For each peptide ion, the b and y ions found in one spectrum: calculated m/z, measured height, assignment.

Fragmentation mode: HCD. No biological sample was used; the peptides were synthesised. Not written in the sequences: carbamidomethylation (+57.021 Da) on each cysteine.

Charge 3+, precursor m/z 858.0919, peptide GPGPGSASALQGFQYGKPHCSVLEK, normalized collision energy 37
    147.113: 32 [y1]
    155.081: 65 [b2]
    212.103: 39 [b3]
    276.155: 21 [y2]
    309.156: 14 [b4]
    366.177: 12 [b5]
    389.239: 24 [y3]
    453.209: 10 [b6]
    485.245: 9 [y8 2+]
    488.308: 5 [y4]
    575.340: 14 [y5]
    611.278: 3 [b8]
    659.335: 3 [y11 2+]
    682.315: 13 [b9]
    735.371: 24 [y6]
    795.400: 10 [b10]
    825.409: 9 [y14 2+]
    872.429: 23 [y7]
    889.438: 5 [y15 2+]
    923.458: 3 [b11]
    945.980: 4 [y16 2+]
    969.482: 100 [y8]
    980.480: 10 [b12]
    981.499: 5 [y17 2+]
    1025.015: 4 [y18 2+]
    1060.533: 4 [y19 2+]
    1097.577: 7 [y9]
    1104.049: 5 [y20 2+]
    1132.560: 4 [y21 2+]
    1154.599: 28 [y10]
    1181.086: 3 [y22 2+]
    1209.597: 5 [y23 2+]
    1317.662: 21 [y11]
    1445.721: 5 [y12]
    1649.810: 17 [y14]

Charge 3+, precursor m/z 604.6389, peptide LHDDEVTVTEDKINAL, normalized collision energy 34
    132.102: 60 [y1]
    203.139: 22 [y2]
    251.150: 83 [b2]
    305.627: 4 [b5 2+]
    317.182: 3 [y3]
    355.161: 10 [b6 2+]
    366.177: 21 [b3]
    405.685: 16 [b7 2+]
    452.243: 3 [y8 2+]
    455.219: 2 [b8 2+]
    481.204: 24 [b4]
    505.743: 3 [b9 2+]
    558.361: 10 [y5]
    610.247: 100 [b5]
    673.388: 26 [y6]
    709.315: 70 [b6]
    748.367: 3 [b13 2+]
    802.430: 20 [y7]
    805.389: 4 [b14 2+]
    810.363: 39 [b7]
    903.478: 31 [y8]
    909.431: 13 [b8]
    1002.547: 5 [y9]
    1010.479: 3 [b9]
    1254.548: 3 [b11]

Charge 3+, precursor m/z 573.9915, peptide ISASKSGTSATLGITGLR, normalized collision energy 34
    175.119: 12 [y1]
    201.123: 15 [b2]
    272.160: 4 [b3]
    288.203: 2 [y2]
    345.224: 10 [y3]
    359.193: 2 [b4]
    365.235: 1 [y7 2+]
    410.214: 1 [b9 2+]
    446.272: 29 [y4]
    496.256: 2 [b11 2+]
    559.356: 17 [y5]
    573.828: 5 [y12 2+]
    574.320: 36 [b6]
    616.378: 100 [y6]
    637.851: 3 [b14 2+]
    681.391: 3 [y14 2+]
    724.907: 2 [y15 2+]
    729.462: 21 [y7]
    732.389: 2 [b8]
    760.426: 3 [y16 2+]
    803.942: 9 [y17 2+]
    819.421: 3 [b9]
    830.509: 12 [y8]
    890.458: 6 [b10]
    901.547: 2 [y9]
    988.579: 3 [y10]
    991.505: 6 [b11]
    1146.648: 3 [y12]
    1161.611: 1 [b13]
    1233.680: 7 [y13]

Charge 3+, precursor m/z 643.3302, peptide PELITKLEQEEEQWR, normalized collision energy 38
    175.119: 68 [y1]
    227.103: 100 [b2]
    340.187: 39 [b3]
    361.198: 15 [y2]
    489.257: 17 [y3]
    618.299: 30 [y4]
    738.360: 13 [y11 2+]
    747.342: 40 [y5]
    876.385: 38 [y6]
    915.965: 7 [y14 2+]
    1004.443: 36 [y7]
    1133.486: 57 [y8]
    1246.570: 62 [y9]
    1374.665: 18 [y10]
    1475.713: 22 [y11]

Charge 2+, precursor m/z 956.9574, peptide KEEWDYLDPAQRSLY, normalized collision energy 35
    258.145: 5 [b2]
    387.187: 8 [b3]
    538.298: 4 [y4]
    573.267: 4 [b4]
    666.357: 2 [y5]
    688.294: 9 [b5]
    737.394: 1 [y6]
    834.447: 100 [y7]
    851.357: 3 [b6]
    866.420: 2 [b14 2+]
    949.474: 9 [y8]
    964.441: 3 [b7]
    1062.558: 6 [y9]
    1079.468: 8 [b8]
    1225.621: 7 [y10]
    1340.648: 5 [y11]
    1526.727: 2 [y12]

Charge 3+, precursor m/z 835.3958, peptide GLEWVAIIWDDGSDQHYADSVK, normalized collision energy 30
    147.113: 28 [y1]
    171.113: 44 [b2]
    300.155: 28 [b3]
    333.213: 9 [y3]
    448.240: 7 [y4]
    486.235: 24 [b4]
    519.277: 16 [y5]
    585.303: 8 [b5]
    656.340: 9 [b6]
    661.286: 6 [y12 2+]
    682.341: 9 [y6]
    718.800: 18 [y13 2+]
    811.840: 100 [y14 2+]
    819.400: 18 [y7]
    868.382: 57 [y15 2+]
    924.924: 23 [y16 2+]
    947.458: 6 [y8]
    960.442: 43 [y17 2+]
    1009.976: 20 [y18 2+]
    1206.539: 17 [y11]
    1436.592: 28 [y13]
    1622.672: 10 [y14]

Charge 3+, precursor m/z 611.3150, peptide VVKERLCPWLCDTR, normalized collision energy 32
    175.119: 5 [y1]
    199.144: 9 [b2]
    276.167: 59 [y2]
    332.658: 3 [y5 2+]
    391.194: 3 [y3]
    443.252: 4 [b7 2+]
    474.224: 5 [y7 2+]
    491.779: 3 [b8 2+]
    551.224: 19 [y4]
    584.818: 4 [b9 2+]
    641.360: 3 [b10 2+]
    664.308: 19 [y5]
    688.832: 5 [y10 2+]
    753.353: 16 [y11 2+]
    778.889: 3 [b12 2+]
    817.401: 100 [y12 2+]
    850.388: 4 [y6]
    866.935: 23 [y13 2+]
    885.497: 5 [b7]
    947.440: 15 [y7]
    1168.630: 3 [b9]

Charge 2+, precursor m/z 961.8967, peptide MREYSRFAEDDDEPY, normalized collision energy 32
    182.081: 2 [y1]
    279.134: 30 [y2]
    288.149: 3 [b2]
    417.191: 2 [b3]
    521.250: 2 [b8 2+]
    580.255: 1 [b4]
    585.772: 8 [b9 2+]
    643.285: 46 [b10 2+]
    700.799: 46 [b11 2+]
    758.312: 100 [b12 2+]
    822.833: 34 [b13 2+]
    871.360: 4 [b14 2+]
    896.376: 1 [y14 2+]
    1506.602: 1 [y12]

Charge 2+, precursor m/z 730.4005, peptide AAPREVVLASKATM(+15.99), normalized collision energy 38
    143.081: 4 [b2]
    166.053: 100 [y1]
    267.101: 33 [y2]
    338.138: 6 [y3]
    396.235: 4 [b4]
    418.753: 5 [b8 2+]
    466.233: 7 [y4]
    553.265: 4 [y5]
    597.354: 27 [b12 2+]
    624.346: 11 [b6]
    647.878: 7 [b13 2+]
    723.415: 25 [b7]
    836.499: 33 [b8]
    907.536: 45 [b9]
    994.568: 38 [b10]
    1122.663: 28 [b11]
    1193.700: 8 [b12]

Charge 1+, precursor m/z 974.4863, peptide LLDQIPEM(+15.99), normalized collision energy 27
    166.053: 4 [y1]
    227.175: 5 [b2]
    295.096: 2 [y2]
    342.202: 3 [b3]
    392.149: 100 [y3]
    470.261: 24 [b4]
    505.233: 6 [y4]
    583.345: 13 [b5]

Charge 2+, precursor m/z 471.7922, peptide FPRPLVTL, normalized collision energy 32
    132.102: 30 [y1]
    233.150: 54 [y2]
    245.128: 5 [b2]
    306.187: 6 [b5 2+]
    401.230: 9 [b3]
    611.366: 54 [b5]
    698.456: 4 [y6]
    710.435: 100 [b6]
    795.509: 10 [y7]
    811.482: 22 [b7]

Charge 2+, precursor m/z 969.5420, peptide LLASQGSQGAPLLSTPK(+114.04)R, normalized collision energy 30
    175.119: 5 [y1]
    227.175: 11 [b2]
    298.213: 6 [b3]
    385.245: 3 [b4]
    513.303: 5 [b5]
    514.310: 25 [y3]
    570.325: 2 [b6]
    615.357: 12 [y4]
    657.357: 2 [b7]
    702.389: 26 [y5]
    777.423: 2 [y14 2+]
    785.415: 3 [b8]
    815.473: 14 [y6]
    820.939: 4 [y15 2+]
    842.437: 3 [b9]
    856.458: 4 [y16 2+]
    913.000: 2 [y17 2+]
    913.474: 8 [b10]
    928.557: 2 [y7]
    1010.527: 1 [b11]
    1025.610: 100 [y8]
    1096.647: 12 [y9]
    1123.611: 2 [b12]
    1153.669: 37 [y10]
    1281.727: 12 [y11]
    1368.759: 10 [y12]
    1425.781: 25 [y13]
    1553.839: 4 [y14]
    1640.871: 3 [y15]
    1711.909: 2 [y16]

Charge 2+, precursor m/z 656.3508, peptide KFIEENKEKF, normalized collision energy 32
    166.086: 5 [y1]
    276.171: 35 [b2]
    294.181: 54 [y2]
    389.255: 24 [b3]
    423.224: 8 [y3]
    509.764: 5 [b8 2+]
    518.297: 11 [b4]
    518.769: 5 [y8 2+]
    551.319: 16 [y4]
    573.811: 76 [b9 2+]
    592.303: 8 [y9 2+]
    647.340: 24 [b5]
    665.362: 22 [y5]
    761.383: 14 [b6]
    794.404: 27 [y6]
    889.478: 27 [b7]
    923.447: 57 [y7]
    1018.520: 62 [b8]
    1036.531: 100 [y8]
    1183.599: 68 [y9]